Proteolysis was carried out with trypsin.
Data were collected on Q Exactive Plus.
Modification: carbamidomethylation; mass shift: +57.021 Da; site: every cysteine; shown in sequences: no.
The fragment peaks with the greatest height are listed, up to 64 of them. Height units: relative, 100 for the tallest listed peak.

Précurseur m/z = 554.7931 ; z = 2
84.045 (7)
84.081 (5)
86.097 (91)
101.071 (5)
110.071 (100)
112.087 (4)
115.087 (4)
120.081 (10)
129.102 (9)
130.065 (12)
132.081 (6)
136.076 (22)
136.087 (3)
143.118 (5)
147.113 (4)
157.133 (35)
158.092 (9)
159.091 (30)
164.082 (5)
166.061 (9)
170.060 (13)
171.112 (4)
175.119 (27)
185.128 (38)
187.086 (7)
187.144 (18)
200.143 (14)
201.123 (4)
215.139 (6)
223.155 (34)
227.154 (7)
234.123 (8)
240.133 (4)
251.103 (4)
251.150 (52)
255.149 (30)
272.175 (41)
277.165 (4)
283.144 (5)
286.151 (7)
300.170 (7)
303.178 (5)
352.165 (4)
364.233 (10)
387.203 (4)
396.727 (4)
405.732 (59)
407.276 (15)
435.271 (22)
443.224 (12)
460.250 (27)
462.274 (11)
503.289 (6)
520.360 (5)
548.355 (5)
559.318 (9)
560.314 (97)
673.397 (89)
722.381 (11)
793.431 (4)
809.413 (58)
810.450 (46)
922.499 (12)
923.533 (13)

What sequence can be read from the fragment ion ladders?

The precursor appears at m/z 554.7931 with charge 2+; its neutral mass is 1107.572 Da.

y ions, from the C-terminus, starting at water plus a proton (19.018):
y1 175.119: +156.101 = R
y? 460.250: +285.131 = perhaps E + R, or V + W (order unknown)
y? 559.318: +99.068 = V
y? 722.381: +163.063 = Y
y? 809.413: +87.032 = S
y? 922.499: +113.086 = L/I
From the last y ion to the intact peptide (MH+): 186.08 = W

b series, N-terminal end first, starting from the mass of a proton (1.007):
b2 300.170: +299.163 = perhaps L/I + W (order unknown)
b3 387.203: +87.033 = S

So far the sequence reads WLSYV<gap 285.131>R, with masses in place of the unread parts. I and L are not distinguished.

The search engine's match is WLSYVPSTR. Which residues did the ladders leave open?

Gap 285.131 -> PST (285.132)
The peptide's calculated mass is 1107.571 Da.

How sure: 0.99
What each peak is: imm L/I 86.097; y_7+ 809.413; a_2+ 272.175; imm W 159.091; y_1+ 175.119; y_4+ 460.250; imm Y 136.076; y_4-NH3+ 443.224; y_8+ 922.499; y_6+ 722.381; y_5+ 559.318; y_1-NH3+ 158.092; b_2+ 300.170; imm R-NH3 112.087; b_3+ 387.203